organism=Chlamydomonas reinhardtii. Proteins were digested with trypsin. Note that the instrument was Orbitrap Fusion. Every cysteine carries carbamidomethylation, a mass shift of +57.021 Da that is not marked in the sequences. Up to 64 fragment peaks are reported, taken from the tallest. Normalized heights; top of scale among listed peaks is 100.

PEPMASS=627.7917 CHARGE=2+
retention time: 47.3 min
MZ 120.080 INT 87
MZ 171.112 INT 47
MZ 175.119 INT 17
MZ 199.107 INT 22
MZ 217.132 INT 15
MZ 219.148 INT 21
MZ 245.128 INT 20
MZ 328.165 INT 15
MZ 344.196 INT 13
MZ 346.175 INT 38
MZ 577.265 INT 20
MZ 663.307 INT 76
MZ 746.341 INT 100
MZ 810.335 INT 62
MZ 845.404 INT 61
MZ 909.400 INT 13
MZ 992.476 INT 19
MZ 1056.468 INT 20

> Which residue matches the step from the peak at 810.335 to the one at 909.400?
Taking the difference yields 99.065, in agreement with valine (V), residue mass 99.068.

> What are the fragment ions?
{"y8-CH4SO": 746.341, "immonium F": 120.080, "y7": 663.307, "y8": 810.335, "y9-CH4SO": 845.404, "a2": 171.112, "b3": 346.175, "b2": 199.107, "int. PF": 245.128, "y10": 1056.468, "y11²⁺": 577.265, "y10-CH4SO": 992.476, "y1": 175.119, "int. PF-CO": 217.132, "b3-H2O": 328.165, "int. PFV": 344.196, "y9": 909.400}

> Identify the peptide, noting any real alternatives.
TPFVM[Oxidation]GTTGGDR (99%)

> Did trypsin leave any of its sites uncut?
No.

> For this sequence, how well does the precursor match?
The theoretical value, m/z 627.7928, yields a relative error of -1.7 ppm.

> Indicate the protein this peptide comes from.
4-hydroxy-tetrahydrodipicolinate reductase (CHLRE_14g627850v5, A0A2K3CYH1), residues 128 to 139.

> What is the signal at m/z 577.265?
At m/z 577.265 the ion is y11²⁺, which denotes the last 11 residues (PFVMGTTGGDR), charge 2+.